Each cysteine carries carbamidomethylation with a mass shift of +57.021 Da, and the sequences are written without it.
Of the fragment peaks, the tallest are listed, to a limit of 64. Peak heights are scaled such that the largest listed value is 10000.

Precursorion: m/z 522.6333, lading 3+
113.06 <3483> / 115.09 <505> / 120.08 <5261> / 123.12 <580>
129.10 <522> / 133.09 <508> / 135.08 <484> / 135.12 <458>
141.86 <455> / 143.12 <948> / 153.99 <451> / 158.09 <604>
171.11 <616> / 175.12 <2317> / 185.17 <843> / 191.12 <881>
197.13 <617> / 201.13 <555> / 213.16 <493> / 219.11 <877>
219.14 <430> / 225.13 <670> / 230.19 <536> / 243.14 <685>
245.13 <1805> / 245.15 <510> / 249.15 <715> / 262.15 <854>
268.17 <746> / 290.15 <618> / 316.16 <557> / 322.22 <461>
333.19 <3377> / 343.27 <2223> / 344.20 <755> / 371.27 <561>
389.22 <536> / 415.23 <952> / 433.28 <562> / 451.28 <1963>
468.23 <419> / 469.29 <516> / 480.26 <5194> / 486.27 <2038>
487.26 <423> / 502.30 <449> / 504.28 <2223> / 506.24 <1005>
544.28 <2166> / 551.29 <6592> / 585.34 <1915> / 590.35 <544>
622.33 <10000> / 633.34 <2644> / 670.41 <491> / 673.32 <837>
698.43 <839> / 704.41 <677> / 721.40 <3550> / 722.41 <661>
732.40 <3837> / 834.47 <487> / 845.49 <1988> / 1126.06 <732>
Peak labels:
175.12: y_1 +R
262.15: y_2 +S
333.19: y_3 +A
480.26: y_4 +F
551.29: y_5 +A
622.33: y_6 +A
721.40: y_7 +V
834.47: y_8 +L
245.13: b_2 +FP
344.20: b_3 +V
415.23: b_4 +A
633.34: b_6 +FA
732.40: b_7 +V
845.49: b_8 +L
158.09: y_1-NH3
316.16: y_3-NH3
544.28: b_5-H2O
704.41: a_7
143.12: int(VA-CO)
171.11: int(VA)
185.17: int(VL-CO)
191.12: int(AF-CO)
197.13: int(PV)
213.16: int(VL)
219.11: int(AF)
268.17: int(PVA)
290.15: int(AFA)
389.22: int(VAFA)
486.27: int(PVAFA)
585.34: int(PVAFAV)
120.08: F immonium
Peptide matches:
- FPVAFAVLVAAFASR [almost certain, 99%]
Modifications: none | Formula: C77H116N18O17 | Calculated monoisotopic mass: 1564.8766 Da | Backbone bonds with an ion: 12 of 14 | Observed mass: 1564.878 Da | Order taken from the database: F1-P2, F5-A6

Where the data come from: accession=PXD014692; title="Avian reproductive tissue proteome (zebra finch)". The sample originates from Taeniopygia guttata. Recorded for this sample: run type: fraction series; extract: RIPA buffer protein extract, SDS-PAGE in-gel tryptic digest. The peptides come from proteins digested with trypsin. Instrument: Q Exactive; fragmentation: HCD.